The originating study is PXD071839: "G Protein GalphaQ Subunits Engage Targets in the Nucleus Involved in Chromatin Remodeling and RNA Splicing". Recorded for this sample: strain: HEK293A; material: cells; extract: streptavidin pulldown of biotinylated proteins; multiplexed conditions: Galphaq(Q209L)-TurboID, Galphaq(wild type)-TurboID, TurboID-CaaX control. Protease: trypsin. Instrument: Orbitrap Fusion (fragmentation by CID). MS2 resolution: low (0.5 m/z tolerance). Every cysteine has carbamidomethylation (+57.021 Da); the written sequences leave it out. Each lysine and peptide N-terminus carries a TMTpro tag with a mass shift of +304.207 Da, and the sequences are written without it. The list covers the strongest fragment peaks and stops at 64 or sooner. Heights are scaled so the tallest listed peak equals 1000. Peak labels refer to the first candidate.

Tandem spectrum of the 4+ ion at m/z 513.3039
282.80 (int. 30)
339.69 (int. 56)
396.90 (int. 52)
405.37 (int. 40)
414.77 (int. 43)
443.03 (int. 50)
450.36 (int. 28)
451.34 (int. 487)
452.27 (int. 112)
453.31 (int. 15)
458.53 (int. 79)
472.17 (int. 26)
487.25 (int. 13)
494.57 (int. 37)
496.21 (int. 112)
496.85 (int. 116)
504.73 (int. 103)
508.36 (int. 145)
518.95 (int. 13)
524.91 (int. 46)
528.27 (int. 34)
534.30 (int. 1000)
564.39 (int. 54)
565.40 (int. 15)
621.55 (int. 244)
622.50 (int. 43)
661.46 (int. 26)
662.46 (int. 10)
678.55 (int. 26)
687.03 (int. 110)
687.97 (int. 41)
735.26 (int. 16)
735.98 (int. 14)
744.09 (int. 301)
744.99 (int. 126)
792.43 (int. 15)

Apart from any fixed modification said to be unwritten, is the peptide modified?
The answer is no.

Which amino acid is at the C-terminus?
K, that is, lysine.

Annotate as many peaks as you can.
282.80 y_2²⁺, 339.69 y_3²⁺, 405.37 y_4²⁺, 443.03 b_2²⁺, 451.34 y_1, 508.36 b_3²⁺, 564.39 y_2, 565.40 y_2 13C, 621.55 b_5²⁺, 661.46 y_3-NH3, 662.46 y_3-NH3 13C, 687.03 b_6²⁺, 744.09 b_7²⁺

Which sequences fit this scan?
FKMPEMNIK (0.99)

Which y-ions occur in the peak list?
y1, y2, y3 and y4.